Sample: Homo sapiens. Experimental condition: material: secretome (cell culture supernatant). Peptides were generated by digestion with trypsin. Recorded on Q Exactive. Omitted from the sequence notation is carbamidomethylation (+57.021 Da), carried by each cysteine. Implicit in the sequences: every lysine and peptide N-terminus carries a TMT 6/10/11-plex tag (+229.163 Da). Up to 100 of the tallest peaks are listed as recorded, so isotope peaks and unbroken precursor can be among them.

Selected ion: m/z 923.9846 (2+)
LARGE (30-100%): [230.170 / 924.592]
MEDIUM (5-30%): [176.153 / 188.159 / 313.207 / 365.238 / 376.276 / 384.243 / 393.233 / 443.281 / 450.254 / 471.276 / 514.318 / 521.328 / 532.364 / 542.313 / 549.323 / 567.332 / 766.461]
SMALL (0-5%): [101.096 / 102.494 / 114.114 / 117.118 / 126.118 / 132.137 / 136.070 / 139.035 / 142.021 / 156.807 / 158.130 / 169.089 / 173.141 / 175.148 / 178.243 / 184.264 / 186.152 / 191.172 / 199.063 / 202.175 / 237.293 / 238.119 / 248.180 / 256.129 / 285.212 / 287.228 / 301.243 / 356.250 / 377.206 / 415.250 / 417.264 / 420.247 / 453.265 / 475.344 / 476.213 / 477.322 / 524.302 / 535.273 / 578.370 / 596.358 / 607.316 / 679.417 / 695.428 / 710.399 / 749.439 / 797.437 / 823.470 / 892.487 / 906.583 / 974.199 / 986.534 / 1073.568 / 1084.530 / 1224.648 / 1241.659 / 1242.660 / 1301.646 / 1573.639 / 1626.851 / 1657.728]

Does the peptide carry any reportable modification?
Yes, it carries oxidation on M1.

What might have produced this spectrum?
M(ox)ASAPASYGSTTTK, confident, 99%

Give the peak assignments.
reporter 126.118
tag ion 230.170
y1 376.276
b1 377.206
b2-64 384.243
a2 420.247
b3-64 471.276
y2 477.322
b3 535.273
b4-64 542.313
y3 578.370
y4 679.417
b6-64 710.399
b7-64 797.437
y6 823.470
y7 986.534
y8 1073.568
y10 1241.659

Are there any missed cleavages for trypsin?
Missed cleavages: none.

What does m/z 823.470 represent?
m/z 823.470 corresponds to y6, i.e. the last 6 residues (GSTTTK), charge 1+.

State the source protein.
Sec1 family domain-containing protein 1 (SCFD1, Q8WVM8), residues 502 to 515.